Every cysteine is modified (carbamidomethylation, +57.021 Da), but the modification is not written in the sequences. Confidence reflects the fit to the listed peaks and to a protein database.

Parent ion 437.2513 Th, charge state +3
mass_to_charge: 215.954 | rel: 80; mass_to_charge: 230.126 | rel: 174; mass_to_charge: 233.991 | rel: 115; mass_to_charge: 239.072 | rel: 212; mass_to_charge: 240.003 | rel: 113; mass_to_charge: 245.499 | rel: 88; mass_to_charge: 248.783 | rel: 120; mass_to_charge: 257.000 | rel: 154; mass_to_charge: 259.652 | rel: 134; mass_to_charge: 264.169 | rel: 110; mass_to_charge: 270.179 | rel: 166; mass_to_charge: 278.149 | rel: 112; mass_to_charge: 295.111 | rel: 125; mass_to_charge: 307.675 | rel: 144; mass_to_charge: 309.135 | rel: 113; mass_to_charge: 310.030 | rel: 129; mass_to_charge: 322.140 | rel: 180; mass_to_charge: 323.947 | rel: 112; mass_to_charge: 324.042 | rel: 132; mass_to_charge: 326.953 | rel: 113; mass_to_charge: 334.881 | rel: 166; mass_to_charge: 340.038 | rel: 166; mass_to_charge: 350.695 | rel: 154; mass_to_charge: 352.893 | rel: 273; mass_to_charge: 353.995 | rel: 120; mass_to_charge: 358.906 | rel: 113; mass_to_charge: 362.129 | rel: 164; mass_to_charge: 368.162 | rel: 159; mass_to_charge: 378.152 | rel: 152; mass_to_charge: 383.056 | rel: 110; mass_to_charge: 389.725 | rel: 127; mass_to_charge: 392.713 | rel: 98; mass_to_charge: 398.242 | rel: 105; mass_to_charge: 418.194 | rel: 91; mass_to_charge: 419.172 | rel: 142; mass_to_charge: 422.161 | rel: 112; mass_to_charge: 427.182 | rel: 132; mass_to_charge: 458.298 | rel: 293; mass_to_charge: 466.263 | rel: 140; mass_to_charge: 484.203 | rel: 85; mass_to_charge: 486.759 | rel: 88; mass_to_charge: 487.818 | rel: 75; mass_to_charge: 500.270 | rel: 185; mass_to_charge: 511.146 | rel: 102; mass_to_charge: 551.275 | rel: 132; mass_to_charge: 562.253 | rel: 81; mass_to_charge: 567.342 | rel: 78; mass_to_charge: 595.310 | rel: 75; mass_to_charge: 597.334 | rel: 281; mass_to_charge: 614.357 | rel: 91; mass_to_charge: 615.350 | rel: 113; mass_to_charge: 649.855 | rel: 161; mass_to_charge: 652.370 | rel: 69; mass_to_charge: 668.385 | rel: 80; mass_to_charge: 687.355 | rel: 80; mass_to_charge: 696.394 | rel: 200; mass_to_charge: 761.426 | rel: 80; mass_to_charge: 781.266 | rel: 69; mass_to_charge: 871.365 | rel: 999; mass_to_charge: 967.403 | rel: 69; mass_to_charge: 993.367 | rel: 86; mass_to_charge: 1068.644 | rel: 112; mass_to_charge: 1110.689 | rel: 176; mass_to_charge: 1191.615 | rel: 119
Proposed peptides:
- KELEPVPPVSKS	likely
Precursor neutral mass: 1308.732 Da
Peak identities:
307.675 → y6 2+
500.270 → b4
597.334 → b5
614.357 → y6
696.394 → b6

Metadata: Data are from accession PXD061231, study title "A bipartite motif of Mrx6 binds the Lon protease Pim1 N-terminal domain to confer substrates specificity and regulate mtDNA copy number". The sample analysed here came from Saccharomyces cerevisiae. Experimental condition: material: mitochondria. Proteins were digested with trypsin. Instrument of acquisition: impact II. Fragment m/z values are singly charged equivalents where a charge could be assigned, and as recorded otherwise.